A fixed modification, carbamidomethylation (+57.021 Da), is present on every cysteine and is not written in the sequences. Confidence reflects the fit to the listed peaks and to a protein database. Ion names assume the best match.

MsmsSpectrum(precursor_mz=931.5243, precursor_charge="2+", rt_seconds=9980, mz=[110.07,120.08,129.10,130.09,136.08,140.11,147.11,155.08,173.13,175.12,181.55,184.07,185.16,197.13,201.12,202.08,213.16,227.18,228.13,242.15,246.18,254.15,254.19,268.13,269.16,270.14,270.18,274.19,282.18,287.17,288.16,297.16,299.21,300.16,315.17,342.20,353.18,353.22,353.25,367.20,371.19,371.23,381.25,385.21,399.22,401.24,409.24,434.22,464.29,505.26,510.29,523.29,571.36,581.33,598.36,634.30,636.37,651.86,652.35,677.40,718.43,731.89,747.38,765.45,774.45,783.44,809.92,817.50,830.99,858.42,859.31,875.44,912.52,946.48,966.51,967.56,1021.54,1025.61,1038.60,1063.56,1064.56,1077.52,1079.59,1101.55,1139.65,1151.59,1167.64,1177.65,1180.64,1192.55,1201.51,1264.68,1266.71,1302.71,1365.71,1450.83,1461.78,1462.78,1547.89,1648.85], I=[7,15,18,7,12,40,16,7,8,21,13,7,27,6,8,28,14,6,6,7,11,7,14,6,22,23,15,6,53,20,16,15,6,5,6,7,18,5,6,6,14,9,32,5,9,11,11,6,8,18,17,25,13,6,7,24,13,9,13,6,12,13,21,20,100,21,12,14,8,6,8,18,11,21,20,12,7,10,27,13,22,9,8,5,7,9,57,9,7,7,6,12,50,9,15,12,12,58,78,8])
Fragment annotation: [(147.11, "y1 +K"), (246.18, "y2 +V"), (409.24, "y3 +Y"), (523.29, "y4 +N"), (636.37, "y5 +I"), (783.44, "y6 +F"), (967.56, "y7 +K(+56.03)"), (1038.60, "y8 +A"), (1167.64, "y9 +E"), (1266.71, "y10 +V"), (1450.83, "y11 +K(+56.03)"), (1547.89, "y12 +P"), (774.45, "y12²⁺"), (830.99, "y13²⁺ +L"), (202.08, "b3 +GGS"), (315.17, "b4 +L"), (129.10, "y1-H2O"), (130.09, "y1-NH3"), (765.45, "y12-H2O²⁺"), (184.07, "b3-H2O"), (297.16, "b4-H2O"), (677.40, "b7-H2O"), (287.17, "a4"), (300.16, "VEA internal"), (367.20, "EAK(+56.03)-H2O internal"), (381.25, "PK(+56.03)V internal"), (385.21, "EAK(+56.03) internal"), (510.29, "PK(+56.03)VE internal"), (581.33, "PK(+56.03)VEA internal"), (120.08, "F immonium"), (136.08, "Y immonium")]
Top candidate: GGSLPK(+56.03)VEAK(+56.03)FINYVK
ID confidence: probable
Close rivals: nothing close
Modified residues: propionylation on K6 and propionylation on K10
Calculated mass: 1861.0349 Da
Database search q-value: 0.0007

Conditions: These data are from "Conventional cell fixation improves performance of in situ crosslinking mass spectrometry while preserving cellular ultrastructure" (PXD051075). The study covers Escherichia coli and Homo sapiens. Sample conditions: strain: A549; material: cells; treatment: no fixation; dose: 1 mM labeling reagent; time: 30 min labeling; medium: Ham's F-12K with 10% FBS. Proteolytic enzyme: trypsin. The spectra come from Orbitrap Eclipse, and fragmentation was by HCD.